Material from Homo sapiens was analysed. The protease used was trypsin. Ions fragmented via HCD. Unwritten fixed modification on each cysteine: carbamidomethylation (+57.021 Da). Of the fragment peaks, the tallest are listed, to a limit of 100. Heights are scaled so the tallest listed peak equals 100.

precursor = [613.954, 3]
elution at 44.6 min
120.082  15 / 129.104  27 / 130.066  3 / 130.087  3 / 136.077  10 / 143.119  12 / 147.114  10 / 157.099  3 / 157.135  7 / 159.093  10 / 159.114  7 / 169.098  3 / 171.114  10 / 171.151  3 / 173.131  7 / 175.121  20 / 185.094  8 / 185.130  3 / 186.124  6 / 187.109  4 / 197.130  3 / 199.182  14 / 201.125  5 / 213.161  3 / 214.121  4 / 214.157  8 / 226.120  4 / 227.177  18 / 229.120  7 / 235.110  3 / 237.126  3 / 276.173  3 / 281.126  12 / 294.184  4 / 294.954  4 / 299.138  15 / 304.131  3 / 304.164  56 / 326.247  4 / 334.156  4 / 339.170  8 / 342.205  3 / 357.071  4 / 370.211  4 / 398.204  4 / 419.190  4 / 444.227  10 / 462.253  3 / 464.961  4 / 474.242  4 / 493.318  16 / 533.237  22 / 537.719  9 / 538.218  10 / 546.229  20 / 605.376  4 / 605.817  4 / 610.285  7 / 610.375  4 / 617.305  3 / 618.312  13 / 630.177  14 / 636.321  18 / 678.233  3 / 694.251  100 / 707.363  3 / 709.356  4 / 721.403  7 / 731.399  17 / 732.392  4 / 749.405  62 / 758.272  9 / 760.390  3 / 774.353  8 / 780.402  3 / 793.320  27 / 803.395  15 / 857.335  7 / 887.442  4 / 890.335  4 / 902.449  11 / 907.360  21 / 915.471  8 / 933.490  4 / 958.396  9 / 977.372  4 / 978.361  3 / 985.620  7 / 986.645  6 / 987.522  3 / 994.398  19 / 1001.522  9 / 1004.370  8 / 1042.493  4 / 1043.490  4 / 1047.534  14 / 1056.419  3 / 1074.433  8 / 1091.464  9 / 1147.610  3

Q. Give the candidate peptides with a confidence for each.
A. KFWSSLPSNVCN(+0.98)DER (0.99)

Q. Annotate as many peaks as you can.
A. y1 = 175.121; y2 = 304.164; y3 = 419.190; y5 = 694.251; y6 = 793.320; y7 = 907.360; y8 = 994.398; y9^2+ = 546.229; b2 = 276.173; b3 = 462.253; b5 = 636.321; b6 = 749.405; b8 = 933.490; b9 = 1047.534; y7-NH3 = 890.335; y8-NH3 = 977.372; y9-NH3 = 1074.433; y9-NH3^2+ = 537.719; b5-H2O = 618.312; b6-H2O = 731.399; int. PS-CO = 157.099; int. SL-CO = 173.131; int. PS = 185.094; int. NV-CO = 186.124; int. SL = 201.125; int. NV = 214.121; int. PSN-H2O = 281.126; int. PSN = 299.138; int. FW = 334.156; int. PSNV = 398.204; int. WSSL = 474.242; immonium F = 120.082; immonium W = 159.093; y9-NH3^2+ isotope = 538.218

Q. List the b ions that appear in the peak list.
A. b2, b3, b5, b6, b8 and b9.

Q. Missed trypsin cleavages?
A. 1 left uncut: after K1.

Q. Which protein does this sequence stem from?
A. Glypican-4 (GPC4, O75487), residues 398 to 412.

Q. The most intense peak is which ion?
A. Peak m/z 694.251 -> y5: the last 5 residues (CNDER), charge 1+.